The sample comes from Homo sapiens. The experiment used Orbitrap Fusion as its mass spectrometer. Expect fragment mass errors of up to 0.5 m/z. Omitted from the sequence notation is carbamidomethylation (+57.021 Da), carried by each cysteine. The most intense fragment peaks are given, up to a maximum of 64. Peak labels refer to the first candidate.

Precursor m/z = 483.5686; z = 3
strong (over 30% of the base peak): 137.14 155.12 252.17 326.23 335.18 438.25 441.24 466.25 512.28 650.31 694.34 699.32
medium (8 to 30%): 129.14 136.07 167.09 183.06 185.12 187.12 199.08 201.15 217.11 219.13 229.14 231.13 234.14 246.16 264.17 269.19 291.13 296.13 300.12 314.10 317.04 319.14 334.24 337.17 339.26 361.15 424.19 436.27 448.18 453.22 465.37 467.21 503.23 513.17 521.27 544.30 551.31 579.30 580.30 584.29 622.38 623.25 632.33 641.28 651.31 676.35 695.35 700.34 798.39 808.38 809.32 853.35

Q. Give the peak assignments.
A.
137.14,y1-H2O
155.12,y1
246.16,b2-H2O
252.17,y2-NH3
264.17,b2
269.19,y2
326.23,y3
335.18,b3
424.19,y4-NH3
438.25,a4
441.24,y4
466.25,b4
467.21,b4 M+1
512.28,y5
513.17,y5 M+1
551.31,a5
579.30,b5
580.30,b5 M+1
641.28,y6
676.35,b6-H2O
694.34,b6
695.35,b6 M+1
808.38,b7
809.32,b7 M+1

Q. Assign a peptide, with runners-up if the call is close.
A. R(+10)PAMLDNEADGNK(+8)
Reliability: very strong, 99%
Other possibilities: n/a

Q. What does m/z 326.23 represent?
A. mz=326.23; ion=y3; description=the last 3 residues (GNK), charge 1+

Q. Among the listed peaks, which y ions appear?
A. y1, y2, y3, y4, y5 and y6.

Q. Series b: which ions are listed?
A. b2, b3, b4, b5, b6 and b7.

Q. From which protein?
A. Ubiquitin carboxyl-terminal hydrolase 7 (USP7, Q93009), residues 634 to 646.